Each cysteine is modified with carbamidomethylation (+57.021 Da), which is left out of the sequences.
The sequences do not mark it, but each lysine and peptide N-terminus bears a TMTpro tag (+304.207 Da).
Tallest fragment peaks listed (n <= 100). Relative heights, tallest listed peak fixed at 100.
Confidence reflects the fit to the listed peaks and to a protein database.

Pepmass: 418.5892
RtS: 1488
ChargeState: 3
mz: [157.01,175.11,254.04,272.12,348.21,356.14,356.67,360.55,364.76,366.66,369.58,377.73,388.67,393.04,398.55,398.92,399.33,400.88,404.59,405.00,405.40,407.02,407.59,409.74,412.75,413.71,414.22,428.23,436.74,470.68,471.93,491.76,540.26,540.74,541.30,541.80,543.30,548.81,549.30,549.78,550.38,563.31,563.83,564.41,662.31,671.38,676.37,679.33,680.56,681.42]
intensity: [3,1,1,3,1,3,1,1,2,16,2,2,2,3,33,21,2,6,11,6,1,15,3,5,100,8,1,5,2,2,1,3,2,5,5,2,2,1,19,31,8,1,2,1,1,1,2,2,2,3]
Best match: RLHDRPR
Estimated probability: 0.95
PTMs: only the fixed ones; Chemical formula: C47[13C]7H93N19[15N]2O13; Calculated monoisotopic mass: 1252.7437 Da; Explained intensity: 34%; Protein match: Monooxygenase (KY5_6676, A0A291QJQ1); Protein positions: 543-549; Protein's organism: Streptomyces formicae; Residues whose order the peaks leave open: R1-H3, P6-R7
Matched peaks:
b4-H2O++: 404.59
p-H2O+++: 412.75
y3: 428.23
b5++: 491.76
y4: 543.30

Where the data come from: Taxon: Streptomyces formicae. The digestion used trypsin. Acquisition: CID on Orbitrap Eclipse. Fragment m/z values are accurate only to about 0.5.